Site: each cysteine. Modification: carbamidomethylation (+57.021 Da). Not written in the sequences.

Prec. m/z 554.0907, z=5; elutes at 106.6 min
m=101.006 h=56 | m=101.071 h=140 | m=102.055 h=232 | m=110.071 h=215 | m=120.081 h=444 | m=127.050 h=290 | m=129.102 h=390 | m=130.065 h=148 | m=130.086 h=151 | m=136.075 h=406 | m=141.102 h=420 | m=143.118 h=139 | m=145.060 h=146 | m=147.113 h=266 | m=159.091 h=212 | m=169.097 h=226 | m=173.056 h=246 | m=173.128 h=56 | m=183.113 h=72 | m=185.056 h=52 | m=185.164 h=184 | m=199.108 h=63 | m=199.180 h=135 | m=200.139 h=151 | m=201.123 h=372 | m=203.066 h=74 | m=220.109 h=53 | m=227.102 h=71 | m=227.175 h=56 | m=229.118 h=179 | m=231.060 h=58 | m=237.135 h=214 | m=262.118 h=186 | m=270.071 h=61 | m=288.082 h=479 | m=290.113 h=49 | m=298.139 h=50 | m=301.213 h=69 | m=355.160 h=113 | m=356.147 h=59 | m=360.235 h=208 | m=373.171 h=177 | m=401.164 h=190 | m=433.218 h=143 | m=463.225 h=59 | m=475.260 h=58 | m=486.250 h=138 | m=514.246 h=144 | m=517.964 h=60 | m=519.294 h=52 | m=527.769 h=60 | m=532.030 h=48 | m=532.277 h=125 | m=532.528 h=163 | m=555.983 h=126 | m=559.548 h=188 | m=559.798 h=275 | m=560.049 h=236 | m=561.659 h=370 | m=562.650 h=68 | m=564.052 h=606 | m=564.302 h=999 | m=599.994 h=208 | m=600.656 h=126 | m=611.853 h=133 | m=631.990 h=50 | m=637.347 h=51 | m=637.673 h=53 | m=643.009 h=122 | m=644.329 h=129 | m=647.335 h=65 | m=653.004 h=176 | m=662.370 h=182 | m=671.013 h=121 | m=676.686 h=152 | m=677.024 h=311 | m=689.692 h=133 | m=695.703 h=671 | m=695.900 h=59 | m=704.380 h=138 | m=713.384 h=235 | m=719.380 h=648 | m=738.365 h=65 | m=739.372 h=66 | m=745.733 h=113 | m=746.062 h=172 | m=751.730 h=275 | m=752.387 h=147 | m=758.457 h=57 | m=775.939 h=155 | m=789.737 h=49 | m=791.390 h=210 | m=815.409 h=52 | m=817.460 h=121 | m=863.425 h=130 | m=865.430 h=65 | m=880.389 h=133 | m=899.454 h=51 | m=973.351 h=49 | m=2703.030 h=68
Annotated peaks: 101.071 = imm Q, 102.055 = imm E, 110.071 = imm H, 129.102 = y1-H2O, 130.086 = y1-NH3, 136.075 = imm Y, 145.060 = a2, 147.113 = y1, 159.091 = y4^3+, 173.056 = b2, 270.071 = b3-H2O, 288.082 = b3, 360.235 = y3, 373.171 = a4, 401.164 = b4, 475.260 = y4, 486.250 = a5, 514.246 = b5, 561.659 = y13^3+, 599.994 = y14^3+, 643.009 = y15^3+, 676.686 = y16^3+, 677.024 = y16^3+ iso1, 695.703 = y17^3+, 719.380 = y18^3+, 739.372 = b8, 751.730 = y19^3+
Assignment: GDDLLPAGTEDYIHIRIQQRN[Deamidated]GRK (prob. 99%)
PTMs: deamidation on N21
Precursor mass error: -1.4 ppm
Bond coverage: 13 of 23
Precursor neutral mass: 2765.417 Da

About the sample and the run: The sample was obtained from Homo sapiens. Sample details: method: Q Exactive, LC-MS/MS. Peptides were generated by digestion with trypsin. MS/MS fragmentation: HCD.